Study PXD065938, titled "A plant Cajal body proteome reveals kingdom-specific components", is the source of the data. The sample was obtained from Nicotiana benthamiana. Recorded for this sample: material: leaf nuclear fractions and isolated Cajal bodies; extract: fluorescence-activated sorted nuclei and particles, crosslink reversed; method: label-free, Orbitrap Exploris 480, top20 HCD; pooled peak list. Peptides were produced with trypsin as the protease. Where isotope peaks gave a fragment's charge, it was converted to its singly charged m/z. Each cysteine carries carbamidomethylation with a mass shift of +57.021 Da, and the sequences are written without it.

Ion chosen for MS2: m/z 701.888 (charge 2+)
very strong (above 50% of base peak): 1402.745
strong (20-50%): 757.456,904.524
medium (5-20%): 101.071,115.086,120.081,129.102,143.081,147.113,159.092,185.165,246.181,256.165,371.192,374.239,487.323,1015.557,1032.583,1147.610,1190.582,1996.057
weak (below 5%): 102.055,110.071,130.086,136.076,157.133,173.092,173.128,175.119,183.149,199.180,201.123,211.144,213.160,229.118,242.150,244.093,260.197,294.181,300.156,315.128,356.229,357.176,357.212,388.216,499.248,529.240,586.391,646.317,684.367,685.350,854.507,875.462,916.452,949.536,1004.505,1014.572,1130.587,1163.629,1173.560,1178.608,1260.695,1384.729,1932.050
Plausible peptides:
  AALDQFGNVIQVK (prob. 0.99)
Modifications: none
Molecular formula: C63H103N17O19
Share of listed intensity explained: 52%
Bond coverage: 10 of 12
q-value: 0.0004
Measured neutral mass: 1401.761 Da
Order taken from the database: G7-N8
Fragment annotation: 757.456 y7+, 904.524 y8+, 1147.610 y10+, 147.113 y1+, 129.102 y1-H2O+, 487.323 y4+, 143.081 b2+, 1032.583 y9+, 1015.557 y9-NH3+, 374.239 y3+, 185.165 int. VI-CO, 101.071 immonium Q, 115.086 a2+, 120.081 immonium F, 371.192 b4+, 246.181 y2+, 256.165 b3+, 130.086 y1-NH3+, 357.176 int. LDQ, 244.093 int. DQ, 229.118 int. LD, 357.212 y3-NH3+, 1130.587 y10-NH3+, 213.160 int. VI, 1260.695 y11+, 356.229 y3-H2O+, 201.123 int. LD-CO, 586.391 y5+, 300.156 int. ALD, 916.452 b9+, 499.248 b5+, 242.150 int. IQ, 646.317 b6+